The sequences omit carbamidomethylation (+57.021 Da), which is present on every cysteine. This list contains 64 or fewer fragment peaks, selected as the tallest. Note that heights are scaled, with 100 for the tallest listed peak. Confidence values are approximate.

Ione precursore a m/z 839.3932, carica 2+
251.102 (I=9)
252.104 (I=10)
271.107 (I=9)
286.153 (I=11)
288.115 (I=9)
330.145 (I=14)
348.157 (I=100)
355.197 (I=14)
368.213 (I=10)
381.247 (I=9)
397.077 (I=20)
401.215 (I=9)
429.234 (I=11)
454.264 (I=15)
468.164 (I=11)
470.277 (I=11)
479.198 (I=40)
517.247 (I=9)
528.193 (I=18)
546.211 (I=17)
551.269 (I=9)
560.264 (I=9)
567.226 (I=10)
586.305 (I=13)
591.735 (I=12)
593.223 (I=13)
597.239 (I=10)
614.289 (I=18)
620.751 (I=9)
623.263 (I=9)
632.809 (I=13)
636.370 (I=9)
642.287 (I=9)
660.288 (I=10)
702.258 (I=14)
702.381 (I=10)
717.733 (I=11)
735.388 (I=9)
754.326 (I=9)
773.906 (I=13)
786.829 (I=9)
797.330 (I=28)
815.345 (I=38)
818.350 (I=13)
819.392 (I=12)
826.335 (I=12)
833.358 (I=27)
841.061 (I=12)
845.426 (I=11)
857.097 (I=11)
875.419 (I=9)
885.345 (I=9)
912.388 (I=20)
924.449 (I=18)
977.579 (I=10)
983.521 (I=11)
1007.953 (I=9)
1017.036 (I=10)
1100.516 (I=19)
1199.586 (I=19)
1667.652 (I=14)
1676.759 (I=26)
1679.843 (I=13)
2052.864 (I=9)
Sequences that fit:
1. EEDATLSSPAVVMPTM (prob. 0.90)
Elemental formula: C70H116N16O27S2
Monoisotopic mass: 1676.7637 Da
Intensity explained: 38%
Bond coverage: 6 of 15
From protein: Methylmalonate-semialdehyde/malonate-semialdehyde dehydrogenase [acylating], mitochondrial (Aldh6a1, Q9EQ20)
Location: 518-533
Termini: one end was not made by the enzyme
Stretches of unproven order: E1-T5, L6-S8, P9-V11, T15-M16
Interpreted peaks:
- 251.102: y2
- 330.145: y3-H2O
- 348.157: y3
- 355.197: int. SPAV
- 479.198: y4
- 528.193: b5-H2O
- 546.211: b5
- 560.264: y5-H2O
- 815.345: b8-H2O
- 833.358: b8
- 845.426: y8
- 912.388: b9-H2O
- 1100.516: b11
- 1199.586: b12

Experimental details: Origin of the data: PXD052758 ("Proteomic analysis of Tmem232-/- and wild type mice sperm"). Organism: Mus musculus. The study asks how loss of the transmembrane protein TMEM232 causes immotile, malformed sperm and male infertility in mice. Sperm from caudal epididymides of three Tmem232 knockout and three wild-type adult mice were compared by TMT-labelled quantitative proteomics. Proteolysis was carried out with trypsin. Instrument = timsTOF Pro. Note that fragments of known charge are reported as if singly charged.